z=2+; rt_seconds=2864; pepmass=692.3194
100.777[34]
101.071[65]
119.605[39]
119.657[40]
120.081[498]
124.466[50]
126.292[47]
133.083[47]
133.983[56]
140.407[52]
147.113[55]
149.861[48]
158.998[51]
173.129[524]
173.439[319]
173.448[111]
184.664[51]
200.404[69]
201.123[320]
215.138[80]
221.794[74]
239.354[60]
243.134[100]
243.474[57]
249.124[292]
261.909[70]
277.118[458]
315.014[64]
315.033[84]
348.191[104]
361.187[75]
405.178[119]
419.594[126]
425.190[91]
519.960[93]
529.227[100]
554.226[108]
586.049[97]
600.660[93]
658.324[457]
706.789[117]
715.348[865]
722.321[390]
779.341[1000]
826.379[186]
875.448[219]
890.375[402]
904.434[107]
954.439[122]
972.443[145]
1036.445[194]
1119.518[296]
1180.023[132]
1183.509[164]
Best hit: SIFEQGPAEMM[Oxidation]K [50%]; alternatively SIFEQGPAEM[Oxidation]MK [50%]
Precursor neutral mass: 1382.624 Da
Fragment assignments (top candidate): 101.071 imm. Q | 120.081 imm. F | 147.113 y1 | 173.129 a2 | 201.123 b2 | 277.118 y2-NH3 | 348.191 b3 | 405.178 internal FEQ | 425.190 y3 | 554.226 y4 | 658.324 y6-CH4SO | 715.348 y7-CH4SO | 722.321 y6 | 779.341 y7 | 890.375 y8-NH3 | 972.443 y9-CH4SO | 1036.445 y9 | 1119.518 y10-CH4SO | 1183.509 y10

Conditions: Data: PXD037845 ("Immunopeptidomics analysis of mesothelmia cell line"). Sampled organism(s): Homo sapiens. No enzymatic digestion preceded the measurement of these peptides. What were the spectra measured on? Orbitrap Fusion.